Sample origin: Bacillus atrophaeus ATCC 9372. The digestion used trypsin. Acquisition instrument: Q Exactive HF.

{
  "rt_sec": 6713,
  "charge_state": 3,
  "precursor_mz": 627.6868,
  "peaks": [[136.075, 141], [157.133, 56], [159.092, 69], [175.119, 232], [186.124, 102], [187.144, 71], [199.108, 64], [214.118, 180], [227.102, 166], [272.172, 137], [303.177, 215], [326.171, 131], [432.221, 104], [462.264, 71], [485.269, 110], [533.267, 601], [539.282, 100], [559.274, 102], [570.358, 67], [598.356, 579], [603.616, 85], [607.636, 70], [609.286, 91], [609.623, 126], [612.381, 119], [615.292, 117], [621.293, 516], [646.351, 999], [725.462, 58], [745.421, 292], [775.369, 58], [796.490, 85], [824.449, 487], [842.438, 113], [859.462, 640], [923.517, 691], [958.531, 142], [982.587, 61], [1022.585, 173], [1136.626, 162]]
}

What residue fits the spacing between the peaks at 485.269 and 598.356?
Observed difference: 113.087. Matching residue: leucine or isoleucine (L/I). Residue mass: 113.084.

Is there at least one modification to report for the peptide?
The answer is no.

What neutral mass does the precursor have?
Evaluating 3 × (m/z − 1.00728) gives 1880.039 Da.

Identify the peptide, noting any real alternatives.
KAGDIIPEVVNVLTEQR (confident, 99%)

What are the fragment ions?
175.119	y1
186.124	internal VN-CO
199.108	internal PE-CO
214.118	internal VN
227.102	internal PE
303.177	y2
326.171	internal PEV
432.221	y3
462.264	b9(2+)
485.269	b5
533.267	y4
539.282	internal PEVVN
570.358	a6
598.356	b6
646.351	y5
745.421	y6
824.449	b8
842.438	y7-NH3
859.462	y7
923.517	b9
958.531	y8
1022.585	b10
1136.626	b11